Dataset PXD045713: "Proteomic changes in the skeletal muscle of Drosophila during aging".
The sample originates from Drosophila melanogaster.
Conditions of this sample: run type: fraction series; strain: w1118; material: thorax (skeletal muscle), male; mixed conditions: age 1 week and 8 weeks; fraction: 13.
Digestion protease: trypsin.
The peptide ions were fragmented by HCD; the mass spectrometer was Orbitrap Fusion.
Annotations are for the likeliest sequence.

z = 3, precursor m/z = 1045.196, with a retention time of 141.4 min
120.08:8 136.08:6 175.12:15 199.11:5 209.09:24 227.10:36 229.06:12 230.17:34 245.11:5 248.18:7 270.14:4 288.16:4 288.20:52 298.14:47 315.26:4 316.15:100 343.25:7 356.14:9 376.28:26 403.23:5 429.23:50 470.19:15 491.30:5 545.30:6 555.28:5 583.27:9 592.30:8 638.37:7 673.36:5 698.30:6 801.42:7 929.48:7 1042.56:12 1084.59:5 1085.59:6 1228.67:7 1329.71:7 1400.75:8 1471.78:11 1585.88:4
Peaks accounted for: 175.12 (y1); 288.20 (y2); 403.23 (y3); 545.30 (y5); 673.36 (y6); 801.42 (y7); 929.48 (y8); 1042.56 (y9); 1228.67 (y11); 1329.71 (y12); 1400.75 (y13); 1471.78 (y14); 245.11 (b2); 316.15 (b3); 429.23 (b4); 592.30 (b5); 227.10 (b2-H2O); 298.14 (b3-H2O); 288.16 (a3); 356.14 (internal-PEE); 470.19 (internal-PEEN); 583.27 (internal-PEENI); 698.30 (internal-PEENID); 136.08 (imm Y)
Candidates:
  [+42.0106]-TTALYLPEENIDM[+15.9949]IAATSVLQQQAADIR (confidence 0.99)
PTMs: acetylation on the N-terminus and oxidation on M13 | Elemental formula: C135H221N35O48S | Calculated mass: 3132.5649 Da | Bond coverage: 16 of 27 | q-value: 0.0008 | Organism: Drosophila melanogaster | Measured neutral mass: 3132.566 Da